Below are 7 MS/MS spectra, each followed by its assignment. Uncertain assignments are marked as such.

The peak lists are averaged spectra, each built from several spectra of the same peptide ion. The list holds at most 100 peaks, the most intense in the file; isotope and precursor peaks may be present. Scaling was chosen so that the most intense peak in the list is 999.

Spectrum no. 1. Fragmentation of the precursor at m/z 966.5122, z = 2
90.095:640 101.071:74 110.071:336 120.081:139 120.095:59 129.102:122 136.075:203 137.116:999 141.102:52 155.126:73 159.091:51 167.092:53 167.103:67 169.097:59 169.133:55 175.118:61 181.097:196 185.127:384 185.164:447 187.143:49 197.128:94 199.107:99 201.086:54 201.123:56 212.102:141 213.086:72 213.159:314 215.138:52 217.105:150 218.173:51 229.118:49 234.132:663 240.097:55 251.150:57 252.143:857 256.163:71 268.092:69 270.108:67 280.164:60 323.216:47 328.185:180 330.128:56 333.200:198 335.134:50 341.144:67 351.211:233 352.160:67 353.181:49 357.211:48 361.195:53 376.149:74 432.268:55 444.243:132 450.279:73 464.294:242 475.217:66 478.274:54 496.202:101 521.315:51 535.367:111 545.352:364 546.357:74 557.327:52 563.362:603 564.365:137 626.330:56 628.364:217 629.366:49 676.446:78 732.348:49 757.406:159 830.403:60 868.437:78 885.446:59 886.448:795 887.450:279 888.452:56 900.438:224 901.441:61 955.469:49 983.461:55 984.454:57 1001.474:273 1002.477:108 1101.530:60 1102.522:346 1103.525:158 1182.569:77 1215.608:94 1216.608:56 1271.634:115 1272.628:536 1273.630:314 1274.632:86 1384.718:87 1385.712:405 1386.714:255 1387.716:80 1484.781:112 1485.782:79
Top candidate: LVDK(+0.98)VIGITN(+0.98)EEAISTAR(+0.98), uncertain
Annotated peaks: 185.164 (a2), 213.159 (b2), 328.185 (b3), 1384.718 (b13)

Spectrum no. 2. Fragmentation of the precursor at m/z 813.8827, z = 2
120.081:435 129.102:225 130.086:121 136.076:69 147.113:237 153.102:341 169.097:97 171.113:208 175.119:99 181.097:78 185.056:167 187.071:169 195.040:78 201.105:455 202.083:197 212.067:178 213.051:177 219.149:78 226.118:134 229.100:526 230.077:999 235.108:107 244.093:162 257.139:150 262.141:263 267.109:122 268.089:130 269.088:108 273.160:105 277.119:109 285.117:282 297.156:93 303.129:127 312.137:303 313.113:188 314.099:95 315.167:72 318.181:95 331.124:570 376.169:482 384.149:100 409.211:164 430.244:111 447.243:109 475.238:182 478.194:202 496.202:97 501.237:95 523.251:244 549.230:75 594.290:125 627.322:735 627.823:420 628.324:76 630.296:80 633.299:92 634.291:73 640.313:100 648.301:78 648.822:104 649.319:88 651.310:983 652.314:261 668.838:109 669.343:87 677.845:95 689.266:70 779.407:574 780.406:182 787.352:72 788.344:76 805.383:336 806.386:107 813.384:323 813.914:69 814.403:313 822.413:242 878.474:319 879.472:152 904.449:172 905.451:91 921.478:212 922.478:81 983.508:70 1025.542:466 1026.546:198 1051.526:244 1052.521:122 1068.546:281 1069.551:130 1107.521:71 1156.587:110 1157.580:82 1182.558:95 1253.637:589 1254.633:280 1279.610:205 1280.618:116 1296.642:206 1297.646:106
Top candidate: DNTPM(+43.01)FVKGANFDK, secure
Annotated peaks: 230.077 (b2), 651.310 (y6), 779.407 (y7), 331.124 (b3), 1025.542 (y9), 120.081 (Imm-F), 878.474 (y8), 262.141 (y2), 652.314 (y6 13C), 523.251 (y4), 147.113 (y1), 129.102 (y1-H2O), 1296.642 (y11), 1279.610 (y11-NH3), 1026.546 (y9 13C), 202.083 (a2), 313.113 (b3-H2O), 780.406 (y7 13C), 212.067 (b2-H2O), 213.051 (b2-NH3), 409.211 (y3), 879.472 (y8 13C), 303.129 (a3), 594.290 (y5), 130.086 (y1-NH3), 1280.618 (y11-NH3 13C), 1297.646 (y11 13C), 648.822 (y11(2+)), 640.313 (y11-NH3(2+)), 314.099 (b3-NH3), 1182.558 (y10-NH3), 633.299 (y6-H2O), 649.319 (y11(2+) 13C), 634.291 (y6-NH3)

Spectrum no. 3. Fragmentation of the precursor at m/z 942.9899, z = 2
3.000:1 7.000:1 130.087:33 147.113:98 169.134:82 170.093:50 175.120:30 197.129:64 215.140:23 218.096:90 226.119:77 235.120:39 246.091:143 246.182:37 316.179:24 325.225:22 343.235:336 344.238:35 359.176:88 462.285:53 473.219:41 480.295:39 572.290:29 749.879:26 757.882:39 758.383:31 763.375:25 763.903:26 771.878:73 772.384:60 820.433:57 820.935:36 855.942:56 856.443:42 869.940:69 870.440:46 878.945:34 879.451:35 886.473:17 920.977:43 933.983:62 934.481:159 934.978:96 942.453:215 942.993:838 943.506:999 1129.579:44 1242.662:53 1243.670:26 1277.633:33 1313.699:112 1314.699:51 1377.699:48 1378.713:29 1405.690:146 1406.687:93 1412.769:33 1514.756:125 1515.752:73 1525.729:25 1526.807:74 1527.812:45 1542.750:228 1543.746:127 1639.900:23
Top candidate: NMINVALNNGTLQHPVK and a sodium ion in place of a proton (+21.982 Da), position not fixed by the fragments, probable
Annotated peaks: 943.506 (prec(2+) 13C), 942.993 (prec(2+)), 934.481 (prec-NH3(2+)), 246.091 (b2), 1313.699 (y12), 934.978 (prec-NH3(2+) 13C), 218.096 (a2), 359.176 (b3), 1526.807 (y14), 933.983 (prec-H2O(2+)), 1242.662 (y11), 1314.699 (y12 13C), 1527.812 (y14 13C), 1129.579 (y10), 473.219 (b4), 1412.769 (y13), 572.290 (b5), 763.903 (y14(2+)), 1243.670 (y11 13C), 1639.900 (y15)

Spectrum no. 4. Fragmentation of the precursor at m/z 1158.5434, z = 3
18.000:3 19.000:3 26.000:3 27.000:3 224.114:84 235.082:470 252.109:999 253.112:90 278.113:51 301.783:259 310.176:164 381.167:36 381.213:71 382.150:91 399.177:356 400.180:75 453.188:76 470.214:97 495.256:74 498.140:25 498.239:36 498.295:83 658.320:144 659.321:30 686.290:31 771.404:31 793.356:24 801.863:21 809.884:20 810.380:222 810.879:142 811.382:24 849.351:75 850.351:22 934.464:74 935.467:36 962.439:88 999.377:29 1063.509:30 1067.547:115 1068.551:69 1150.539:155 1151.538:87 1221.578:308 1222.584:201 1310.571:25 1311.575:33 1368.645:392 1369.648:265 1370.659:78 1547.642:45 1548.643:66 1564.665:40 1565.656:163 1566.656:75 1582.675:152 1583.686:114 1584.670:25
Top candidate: MAVAES(+79.97)GM(+15.99)GIVEDKVIKNHFASEYIYNAYK, uncertain; else M(+15.99)AVAES(+79.97)GMGIVEDKVIKNHFASEYIYNAYK, uncertain
Annotated peaks for the first candidate: 1368.645 (y11), 399.177 (internal NHF), 1221.578 (y10), 1369.648 (y11 13C), 810.380 (y13(2+)), 1222.584 (y10 13C), 310.176 (y2), 1150.539 (y9), 658.320 (y5), 810.879 (y13(2+) 13C), 470.214 (internal NHFA), 1151.538 (y9 13C), 1370.659 (y11 13C2), 400.180 (internal NHF 13C), 495.256 (y4), 934.464 (y7), 381.213 (y3), 935.467 (y7 13C), 771.404 (y6), 659.321 (y5 13C), 1063.509 (y8), 811.382 (y13(2+) 13C2), 801.863 (y13-NH3(2+))

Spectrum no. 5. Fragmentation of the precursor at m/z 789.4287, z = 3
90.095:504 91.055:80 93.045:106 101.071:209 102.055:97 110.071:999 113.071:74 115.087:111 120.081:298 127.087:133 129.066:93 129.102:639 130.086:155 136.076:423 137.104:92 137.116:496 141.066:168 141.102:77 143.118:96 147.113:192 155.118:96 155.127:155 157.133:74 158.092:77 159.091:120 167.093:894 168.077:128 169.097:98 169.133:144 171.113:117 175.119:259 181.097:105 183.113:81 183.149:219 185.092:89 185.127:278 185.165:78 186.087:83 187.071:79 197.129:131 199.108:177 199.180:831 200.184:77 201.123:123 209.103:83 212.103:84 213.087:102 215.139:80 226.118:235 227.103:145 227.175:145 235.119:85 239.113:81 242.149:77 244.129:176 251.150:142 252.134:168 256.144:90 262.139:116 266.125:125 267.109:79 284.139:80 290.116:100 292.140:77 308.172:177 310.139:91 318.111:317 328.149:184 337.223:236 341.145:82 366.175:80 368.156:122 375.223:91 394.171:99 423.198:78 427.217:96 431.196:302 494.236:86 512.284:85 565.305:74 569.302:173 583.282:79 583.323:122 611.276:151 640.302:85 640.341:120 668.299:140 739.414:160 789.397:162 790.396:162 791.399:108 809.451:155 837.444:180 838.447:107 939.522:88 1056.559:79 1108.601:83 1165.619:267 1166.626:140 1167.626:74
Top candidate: LIDKTEHPGPLPET(+57.02)VVAHLDK, probable
Annotated peaks: 110.071 (Imm-H), 199.180 (a2), 129.102 (y1-H2O), 1165.619 (y10), 147.113 (y1), 837.444 (b7), 308.172 (internal VAH), 244.129 (y2-H2O), 252.134 (internal PGP), 130.086 (y1-NH3), 809.451 (a7), 227.175 (b2), 1166.626 (y10 13C), 583.323 (y5), 368.156 (internal TEH), 262.139 (y2), 838.447 (b7 13C), 102.055 (Imm-E), 375.223 (y3), 939.522 (y8), 512.284 (y4), 366.175 (internal HLD), 292.140 (internal HPG), 200.184 (a2 13C), 1167.626 (y10 13C2), 565.305 (y5-H2O)

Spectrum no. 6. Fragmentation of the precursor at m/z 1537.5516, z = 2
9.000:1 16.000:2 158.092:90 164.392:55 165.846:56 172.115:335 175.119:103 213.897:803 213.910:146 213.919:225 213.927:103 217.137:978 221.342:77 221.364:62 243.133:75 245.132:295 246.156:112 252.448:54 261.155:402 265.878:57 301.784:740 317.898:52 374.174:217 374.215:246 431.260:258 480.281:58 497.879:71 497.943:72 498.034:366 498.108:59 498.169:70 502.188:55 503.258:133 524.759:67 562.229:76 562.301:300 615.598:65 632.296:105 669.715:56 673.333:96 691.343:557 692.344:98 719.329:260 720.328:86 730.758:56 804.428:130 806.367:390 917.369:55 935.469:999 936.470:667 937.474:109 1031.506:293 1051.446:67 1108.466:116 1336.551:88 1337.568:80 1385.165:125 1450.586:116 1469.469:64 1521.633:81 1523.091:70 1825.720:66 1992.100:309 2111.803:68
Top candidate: NDGS(+79.97)EGMLGAGT(+79.97)GMDANGGNGNMSSEEQAR, probable
Annotated peaks: 806.367 (y7), 719.329 (y6), 374.215 (y3), 503.258 (y4), 1108.466 (y10), 1450.586 (y14), 246.156 (y2), 632.296 (y5), 175.119 (y1), 158.092 (y1-NH3), 1336.551 (y13), 720.328 (y6 13C), 1521.633 (y15), 1337.568 (y13 13C), 1051.446 (y9)

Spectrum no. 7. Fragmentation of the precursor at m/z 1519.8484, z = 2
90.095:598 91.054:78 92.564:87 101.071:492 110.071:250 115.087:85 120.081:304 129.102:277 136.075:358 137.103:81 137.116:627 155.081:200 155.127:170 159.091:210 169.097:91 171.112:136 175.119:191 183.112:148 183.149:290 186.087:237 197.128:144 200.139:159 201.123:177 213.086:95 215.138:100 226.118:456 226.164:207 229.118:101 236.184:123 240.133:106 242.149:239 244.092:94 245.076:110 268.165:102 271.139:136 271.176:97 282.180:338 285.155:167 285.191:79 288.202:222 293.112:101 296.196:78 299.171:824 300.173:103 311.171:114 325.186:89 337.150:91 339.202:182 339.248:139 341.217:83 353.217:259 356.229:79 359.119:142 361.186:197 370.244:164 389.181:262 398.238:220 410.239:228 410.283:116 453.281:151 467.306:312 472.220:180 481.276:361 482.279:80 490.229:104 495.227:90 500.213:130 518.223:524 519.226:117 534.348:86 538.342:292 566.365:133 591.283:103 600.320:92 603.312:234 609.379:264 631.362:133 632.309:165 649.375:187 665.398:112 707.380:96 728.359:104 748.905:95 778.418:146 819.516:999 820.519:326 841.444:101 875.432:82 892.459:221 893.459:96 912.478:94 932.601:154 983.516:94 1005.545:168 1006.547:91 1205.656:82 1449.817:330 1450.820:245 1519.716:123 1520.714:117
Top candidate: IGQVK(+8.01)DENITVVWVPGAYELPLAAGALAK(+8.01), secure
Annotated peaks: 819.516 (y9), 299.171 (b3), 137.116 (y1-H2O), 518.223 (internal PGAYE), 101.071 (Imm-Q), 226.118 (internal PGA), 481.276 (internal PLAAGA), 136.075 (Imm-Y), 282.180 (internal PLA), 1449.817 (y15), 820.519 (y9 13C), 467.306 (y5), 538.342 (y6), 609.379 (y7), 389.181 (internal PGAY), 353.217 (internal PLAA), 1450.820 (y15 13C), 242.149 (internal GAL), 410.239 (internal PLAAG), 892.459 (b8), 398.238 (b4), 159.091 (Imm-W), 226.164 (y2), 649.375 (b6), 155.127 (y1), 1005.545 (b9), 285.155 (internal GQV), 370.244 (a4), 932.601 (y10), 778.418 (b7), 359.119 (internal DEN), 339.248 (y3), 171.112 (b2), 271.139 (internal AAGA), 631.362 (b6-H2O), 519.226 (internal PGAYE 13C), 410.283 (y4), 300.173 (b3 13C), 271.176 (a3), 893.459 (b8 13C), 1006.547 (b9 13C), 495.227 (internal K(+8.01)DEN), 325.186 (internal VPGA), 534.348 (b5), 875.432 (b8-NH3), 1205.656 (b11), 482.279 (internal VWVP)

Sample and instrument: Sample origin: Escherichia coli. Acquired with HCD fragmentation.